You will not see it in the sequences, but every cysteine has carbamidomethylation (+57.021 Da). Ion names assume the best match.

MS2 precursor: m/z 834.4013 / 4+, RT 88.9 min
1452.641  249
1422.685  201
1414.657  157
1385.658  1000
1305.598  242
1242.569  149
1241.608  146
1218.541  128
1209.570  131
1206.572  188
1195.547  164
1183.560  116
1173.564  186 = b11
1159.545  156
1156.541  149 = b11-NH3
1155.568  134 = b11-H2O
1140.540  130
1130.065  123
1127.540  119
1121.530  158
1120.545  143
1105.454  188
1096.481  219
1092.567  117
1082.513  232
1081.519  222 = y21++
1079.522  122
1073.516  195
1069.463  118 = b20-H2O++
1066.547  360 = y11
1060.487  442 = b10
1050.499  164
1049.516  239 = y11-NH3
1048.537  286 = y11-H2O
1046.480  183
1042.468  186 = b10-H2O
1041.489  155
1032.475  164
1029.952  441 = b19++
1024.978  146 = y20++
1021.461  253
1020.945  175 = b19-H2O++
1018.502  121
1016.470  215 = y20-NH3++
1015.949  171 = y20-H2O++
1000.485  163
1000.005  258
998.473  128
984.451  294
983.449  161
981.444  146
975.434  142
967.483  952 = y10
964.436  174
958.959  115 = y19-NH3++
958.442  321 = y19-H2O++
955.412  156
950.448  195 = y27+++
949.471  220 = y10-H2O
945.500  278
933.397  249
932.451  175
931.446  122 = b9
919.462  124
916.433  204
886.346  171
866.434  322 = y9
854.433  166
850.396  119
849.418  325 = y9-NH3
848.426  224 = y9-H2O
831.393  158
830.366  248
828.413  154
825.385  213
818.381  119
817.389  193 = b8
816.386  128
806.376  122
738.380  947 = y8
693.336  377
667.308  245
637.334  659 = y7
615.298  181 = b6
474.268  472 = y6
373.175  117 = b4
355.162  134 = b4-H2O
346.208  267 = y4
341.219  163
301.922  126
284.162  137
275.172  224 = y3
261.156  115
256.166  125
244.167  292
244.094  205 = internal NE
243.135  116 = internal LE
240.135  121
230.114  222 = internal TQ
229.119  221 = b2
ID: LDGSLETTNEILDSASHDCPLVTQTYGAAAGK, 99%
Calculated monoisotopic mass: 3333.5671 Da | Mass error: +2.7 ppm | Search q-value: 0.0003 | From protein: WD repeat domain phosphoinositide-interacting protein 2 (WIPI2, Q9Y4P8) | Protein positions: 375-406 | Species: Homo sapiens

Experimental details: Derived from Homo sapiens. Sample details: time: 7 h; method: label-free. Proteins were proteolysed with trypsin. Ions fragmented via HCD.